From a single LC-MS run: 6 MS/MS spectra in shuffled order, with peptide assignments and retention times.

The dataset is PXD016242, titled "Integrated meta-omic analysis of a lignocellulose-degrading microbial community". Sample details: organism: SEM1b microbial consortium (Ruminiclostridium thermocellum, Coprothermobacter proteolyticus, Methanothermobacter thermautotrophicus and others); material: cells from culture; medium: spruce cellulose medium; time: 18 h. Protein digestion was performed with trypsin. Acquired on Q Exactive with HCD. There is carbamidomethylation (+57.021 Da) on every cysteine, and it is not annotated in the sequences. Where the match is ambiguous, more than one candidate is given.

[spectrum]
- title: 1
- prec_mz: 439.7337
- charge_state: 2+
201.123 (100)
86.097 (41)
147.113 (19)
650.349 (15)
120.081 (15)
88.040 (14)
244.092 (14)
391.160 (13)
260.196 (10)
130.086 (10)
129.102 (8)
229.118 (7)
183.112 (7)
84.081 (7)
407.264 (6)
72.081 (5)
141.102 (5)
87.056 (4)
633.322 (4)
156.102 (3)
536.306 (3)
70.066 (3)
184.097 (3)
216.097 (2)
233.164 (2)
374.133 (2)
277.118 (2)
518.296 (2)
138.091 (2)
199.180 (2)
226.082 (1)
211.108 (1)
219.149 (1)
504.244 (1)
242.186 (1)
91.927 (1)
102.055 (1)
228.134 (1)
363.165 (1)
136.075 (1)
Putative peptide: DLNEFLK
Estimated confidence: 0.99
Marked peaks: {"y1": 147.11, "y2": 260.20, "y3": 407.26, "y4": 536.31, "y5": 650.35, "b2": 229.12, "y1-H2O": 129.10, "y1-NH3": 130.09, "y2-H2O": 242.19, "y4-H2O": 518.30, "y5-NH3": 633.32, "b2-H2O": 211.11, "a1": 88.04, "a2": 201.12, "int(NE-CO)": 216.10, "int(NE-H2O)": 226.08, "int(LN)": 228.13, "int(NE)": 244.09, "int(EF)": 277.12, "int(NEF)": 391.16, "int(LNEF)": 504.24, "imm K-NH3": 84.08, "imm L/I": 86.10, "imm N": 87.06, "imm E": 102.06, "imm F": 120.08}
tR = 24.5 min

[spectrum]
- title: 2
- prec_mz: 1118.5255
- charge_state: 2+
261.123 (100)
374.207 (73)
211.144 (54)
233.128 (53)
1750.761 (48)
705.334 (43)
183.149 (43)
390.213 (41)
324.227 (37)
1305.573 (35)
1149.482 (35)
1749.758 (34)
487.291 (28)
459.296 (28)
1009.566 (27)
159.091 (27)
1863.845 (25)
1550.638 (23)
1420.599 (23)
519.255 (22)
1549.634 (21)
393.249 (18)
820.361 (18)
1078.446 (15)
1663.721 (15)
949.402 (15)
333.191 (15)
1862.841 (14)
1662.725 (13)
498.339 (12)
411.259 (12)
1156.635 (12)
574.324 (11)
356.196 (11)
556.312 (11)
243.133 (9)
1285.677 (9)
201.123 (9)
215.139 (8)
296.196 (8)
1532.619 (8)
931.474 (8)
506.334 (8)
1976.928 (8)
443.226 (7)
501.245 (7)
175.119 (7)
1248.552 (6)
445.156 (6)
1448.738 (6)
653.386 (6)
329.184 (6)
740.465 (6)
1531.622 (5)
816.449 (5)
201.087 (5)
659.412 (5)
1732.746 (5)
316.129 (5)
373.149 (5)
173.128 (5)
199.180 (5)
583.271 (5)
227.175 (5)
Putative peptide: YPIISLEDGVAEEDWEGWK
Estimated confidence: 0.99
Marked peaks: {"y2": 333.19, "y3": 390.21, "y4": 519.26, "y5": 705.33, "y6": 820.36, "y7": 949.40, "y8": 1078.45, "y9": 1149.48, "y10": 1248.55, "y11": 1305.57, "y12": 1420.60, "y13": 1549.63, "y14": 1662.73, "y15": 1749.76, "y16": 1862.84, "b2": 261.12, "b3": 374.21, "b4": 487.29, "b5": 574.32, "b7": 816.45, "b8": 931.47, "y4-H2O": 501.25, "y13-H2O": 1531.62, "y13-NH3": 1532.62, "b3-H2O": 356.20, "b5-H2O": 556.31, "a2": 233.13, "a4": 459.30, "int(IS-CO)": 173.13, "int(PI-CO)": 183.15, "int(II-CO)": 199.18, "int(AE)": 201.09, "int(IS)": 201.12, "int(PI)": 211.14, "int(LE-CO)": 215.14, "int(II)": 227.18, "int(LE)": 243.13, "int(WE)": 316.13, "int(PII)": 324.23, "int(WEG)": 373.15, "int(PIIS)": 411.26, "int(AEED)": 445.16, "int(PIISLE)": 653.39, "imm W": 159.09, "y13 isotope": 1550.64, "y14 isotope": 1663.72, "y15 isotope": 1750.76, "y16 isotope": 1863.85}
tR = 47.0 min

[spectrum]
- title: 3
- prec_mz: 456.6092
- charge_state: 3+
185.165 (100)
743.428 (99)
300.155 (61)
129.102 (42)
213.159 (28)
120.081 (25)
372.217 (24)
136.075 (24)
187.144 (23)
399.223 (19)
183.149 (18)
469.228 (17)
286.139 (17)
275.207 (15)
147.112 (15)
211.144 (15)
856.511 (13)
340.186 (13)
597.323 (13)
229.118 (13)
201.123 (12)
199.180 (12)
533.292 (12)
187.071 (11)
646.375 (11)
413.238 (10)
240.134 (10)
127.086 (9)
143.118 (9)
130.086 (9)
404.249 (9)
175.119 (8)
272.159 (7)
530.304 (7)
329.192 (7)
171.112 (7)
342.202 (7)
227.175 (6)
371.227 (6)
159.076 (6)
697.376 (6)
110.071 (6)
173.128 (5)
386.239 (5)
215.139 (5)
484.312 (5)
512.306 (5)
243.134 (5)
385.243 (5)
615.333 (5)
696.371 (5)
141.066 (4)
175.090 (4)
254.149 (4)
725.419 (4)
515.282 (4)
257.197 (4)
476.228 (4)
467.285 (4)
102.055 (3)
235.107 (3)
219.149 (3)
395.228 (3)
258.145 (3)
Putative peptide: LVADLLPLEEKK
Estimated confidence: 0.99
Marked peaks: {"y1": 147.11, "y2": 275.21, "y3": 404.25, "y4": 533.29, "y5": 646.38, "y6": 743.43, "y6++": 372.22, "y7": 856.51, "b2": 213.16, "b4": 399.22, "b5": 512.31, "y1-H2O": 129.10, "y1-NH3": 130.09, "y2-H2O": 257.20, "y3-H2O": 386.24, "y4-H2O": 515.28, "y4-H2O++": 258.15, "y6-H2O": 725.42, "a2": 185.17, "a4": 371.23, "a5": 484.31, "int(VA-CO)": 143.12, "int(AD-CO)": 159.08, "int(VA)": 171.11, "int(LP-CO)": 183.15, "int(AD)": 187.07, "int(LL-CO)": 199.18, "int(DL-CO)": 201.12, "int(LP)": 211.14, "int(LE-CO)": 215.14, "int(LL)": 227.18, "int(DL)": 229.12, "int(LE)": 243.13, "int(VAD)": 286.14, "int(ADL)": 300.16, "int(PLE)": 340.19, "int(DLL)": 342.20, "int(ADLL)": 413.24, "int(PLEE)": 469.23, "int(PLEEK)": 597.32, "imm E": 102.06}
tR = 22.1 min

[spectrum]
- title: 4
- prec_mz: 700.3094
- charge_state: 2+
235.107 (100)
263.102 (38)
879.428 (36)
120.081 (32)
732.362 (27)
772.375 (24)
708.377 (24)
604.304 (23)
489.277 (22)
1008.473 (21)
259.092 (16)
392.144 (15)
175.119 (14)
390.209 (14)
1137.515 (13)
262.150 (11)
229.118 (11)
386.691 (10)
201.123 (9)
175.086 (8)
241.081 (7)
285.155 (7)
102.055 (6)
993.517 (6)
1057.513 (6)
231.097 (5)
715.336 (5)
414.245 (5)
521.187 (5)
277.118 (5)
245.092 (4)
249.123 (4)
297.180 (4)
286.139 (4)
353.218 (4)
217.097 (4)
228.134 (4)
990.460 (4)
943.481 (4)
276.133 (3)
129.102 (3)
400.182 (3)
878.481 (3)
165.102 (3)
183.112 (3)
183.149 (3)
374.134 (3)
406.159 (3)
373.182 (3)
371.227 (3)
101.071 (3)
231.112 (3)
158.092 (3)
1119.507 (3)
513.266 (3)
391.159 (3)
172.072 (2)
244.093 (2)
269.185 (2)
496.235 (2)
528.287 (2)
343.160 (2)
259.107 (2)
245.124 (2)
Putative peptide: DFEEFQDVQSR
Estimated confidence: 0.99
Marked peaks: {"y1": 175.12, "y2": 262.15, "y3": 390.21, "y4": 489.28, "y5": 604.30, "y6": 732.36, "y7": 879.43, "y8": 1008.47, "y9": 1137.52, "b2": 263.10, "b3": 392.14, "b4": 521.19, "y1-NH3": 158.09, "y2-NH3": 245.12, "y3-NH3": 373.18, "y6-NH3": 715.34, "y8-H2O": 990.46, "y9-H2O": 1119.51, "b2-H2O": 245.09, "b3-H2O": 374.13, "a2": 235.11, "int(VQ)": 228.13, "int(EE-CO)": 231.10, "int(EE-H2O)": 241.08, "int(QD)": 244.09, "int(FE-CO)": 249.12, "int(EE)": 259.09, "int(FE-H2O)": 259.11, "int(FQ)": 276.13, "int(FE)": 277.12, "int(QDV)": 343.16, "int(FQD)": 391.16, "int(FEE)": 406.16, "imm Q": 101.07, "imm E": 102.06, "imm F": 120.08}
Likely interfering peptide: LDINGLPM(+15.99)NPAAR/2 at m/z 699.36, with b2 229.12, y4 414.25, b5 513.27, y5 528.29, y7 772.38
tR = 19.7 min

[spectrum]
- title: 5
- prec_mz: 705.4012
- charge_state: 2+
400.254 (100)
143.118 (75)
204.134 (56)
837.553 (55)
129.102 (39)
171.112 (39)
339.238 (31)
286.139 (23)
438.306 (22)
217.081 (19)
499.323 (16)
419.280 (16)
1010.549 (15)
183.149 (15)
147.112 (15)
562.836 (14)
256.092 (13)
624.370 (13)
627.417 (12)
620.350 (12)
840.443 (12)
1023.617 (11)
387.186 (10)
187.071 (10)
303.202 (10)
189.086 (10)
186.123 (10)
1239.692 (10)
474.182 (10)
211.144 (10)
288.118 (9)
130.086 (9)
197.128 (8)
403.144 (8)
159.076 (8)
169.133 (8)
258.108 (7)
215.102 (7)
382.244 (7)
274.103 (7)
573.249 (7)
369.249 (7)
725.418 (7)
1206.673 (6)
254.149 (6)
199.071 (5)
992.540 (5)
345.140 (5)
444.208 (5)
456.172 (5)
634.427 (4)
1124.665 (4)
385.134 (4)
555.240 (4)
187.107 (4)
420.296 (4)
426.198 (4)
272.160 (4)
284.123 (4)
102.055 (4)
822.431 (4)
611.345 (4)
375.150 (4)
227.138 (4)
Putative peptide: AVDTGEPIKVPVGK
Estimated confidence: 0.99
Marked peaks: {"y1": 147.11, "y2": 204.13, "y3": 303.20, "y4": 400.25, "y5": 499.32, "y6": 627.42, "y8": 837.55, "y8++": 419.28, "y10": 1023.62, "y11": 1124.67, "y11++": 562.84, "y12": 1239.69, "y12++": 620.35, "b2": 171.11, "b3": 286.14, "b4": 387.19, "b5": 444.21, "b6": 573.25, "b10": 1010.55, "b12": 1206.67, "y1-H2O": 129.10, "y1-NH3": 130.09, "y2-H2O": 186.12, "y2-NH3": 187.11, "y4-H2O": 382.24, "y12-H2O++": 611.35, "b5-H2O": 426.20, "b6-H2O": 555.24, "b10-H2O": 992.54, "a2": 143.12, "int(TG)": 159.08, "int(VP-CO)": 169.13, "int(PI-CO)": 183.15, "int(GE)": 187.07, "int(DT-CO)": 189.09, "int(VP)": 197.13, "int(DT-H2O)": 199.07, "int(PI)": 211.14, "int(VD)": 215.10, "int(DT)": 217.08, "int(PVG)": 254.15, "int(DTG-H2O)": 256.09, "int(DTG)": 274.10, "int(GEP)": 284.12, "int(TGE)": 288.12, "int(PIK)": 339.24, "int(DTGE)": 403.14, "int(PIKV)": 438.31, "int(PIKVPV)": 634.43, "imm E": 102.06}
tR = 13.9 min

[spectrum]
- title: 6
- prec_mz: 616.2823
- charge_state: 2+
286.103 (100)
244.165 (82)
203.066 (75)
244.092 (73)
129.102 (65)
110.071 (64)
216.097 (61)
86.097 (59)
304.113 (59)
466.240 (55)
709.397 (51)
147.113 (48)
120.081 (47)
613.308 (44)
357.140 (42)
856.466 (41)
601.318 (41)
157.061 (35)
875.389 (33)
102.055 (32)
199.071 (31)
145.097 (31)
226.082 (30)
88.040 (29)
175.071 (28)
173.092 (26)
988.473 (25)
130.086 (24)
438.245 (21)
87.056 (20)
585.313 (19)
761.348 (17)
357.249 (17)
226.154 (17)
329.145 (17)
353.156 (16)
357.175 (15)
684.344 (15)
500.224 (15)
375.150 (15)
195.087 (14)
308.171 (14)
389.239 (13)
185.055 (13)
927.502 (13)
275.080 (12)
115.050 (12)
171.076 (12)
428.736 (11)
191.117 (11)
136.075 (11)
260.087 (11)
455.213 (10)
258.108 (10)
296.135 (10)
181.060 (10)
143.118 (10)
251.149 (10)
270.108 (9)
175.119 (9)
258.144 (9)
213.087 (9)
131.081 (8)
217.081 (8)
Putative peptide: NEINCPDLEK
Estimated confidence: 0.99
Marked peaks: {"y1": 147.11, "y3": 389.24, "y5": 601.32, "y6": 761.35, "y7": 875.39, "y8": 988.47, "b2": 244.09, "b3": 357.18, "y1-H2O": 129.10, "y1-NH3": 130.09, "y2-H2O": 258.14, "b2-H2O": 226.08, "a1": 87.06, "a2": 216.10, "int(PDLE)": 455.21, "imm L/I": 86.10, "imm D": 88.04, "imm E": 102.06}
Likely interfering peptide: SDTAFGTGHLPK/2 at m/z 615.81, with b2 203.07, y2 244.17, b3 304.11, y3 357.25, b4 375.15, y7 709.40, y8 856.47, y9 927.50
tR = 12.5 min